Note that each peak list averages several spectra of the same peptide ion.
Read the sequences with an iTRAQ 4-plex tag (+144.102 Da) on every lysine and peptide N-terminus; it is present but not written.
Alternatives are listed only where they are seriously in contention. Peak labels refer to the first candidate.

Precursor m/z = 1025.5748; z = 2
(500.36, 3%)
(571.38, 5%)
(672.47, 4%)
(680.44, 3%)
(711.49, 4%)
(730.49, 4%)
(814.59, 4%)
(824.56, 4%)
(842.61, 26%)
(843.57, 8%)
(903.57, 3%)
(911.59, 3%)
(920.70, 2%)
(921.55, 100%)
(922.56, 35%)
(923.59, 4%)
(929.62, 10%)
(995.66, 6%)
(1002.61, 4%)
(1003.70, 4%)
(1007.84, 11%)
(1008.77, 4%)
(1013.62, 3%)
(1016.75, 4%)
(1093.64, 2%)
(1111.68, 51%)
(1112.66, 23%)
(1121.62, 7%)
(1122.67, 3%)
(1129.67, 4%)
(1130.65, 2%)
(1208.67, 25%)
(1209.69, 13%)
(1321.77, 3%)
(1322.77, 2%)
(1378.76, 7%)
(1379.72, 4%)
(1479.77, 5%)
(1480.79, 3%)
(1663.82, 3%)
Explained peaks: 680.44 = y5, 921.55 = y8, 1121.62 = y10, 1208.67 = y11, 1321.77 = y12, 1378.76 = y13, 1479.77 = y14, 500.36 = b3, 571.38 = b4, 672.47 = b5, 842.61 = b7, 929.62 = b8, 1129.67 = b10, 903.57 = y8-H2O, 711.49 = b6-H2O, 911.59 = b8-H2O, 1013.62 = b9-NH3, 1111.68 = b10-H2O, 814.59 = a7, 1016.75 = precursor-H2O^2, 843.57 = b7 13C, 922.56 = y8 13C, 1112.66 = b10-H2O 13C, 1122.67 = y10 13C, 1130.65 = b10 13C, 1209.69 = y11 13C, 1322.77 = y12 13C, 1379.72 = y13 13C, 1480.79 = y14 13C
Call: LLEATGISTVPGSGFGQK
Confidence: secure, 99%
Modified residues: only the fixed ones; Bonds covered: 8 of 17; Stretches of unproven order: L1-E3, T9-V10, P11-S13, G14-K18

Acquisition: The specimen is from Arabidopsis thaliana. The peptide ions were fragmented by CID. Fragment m/z values are accurate only to about 0.5.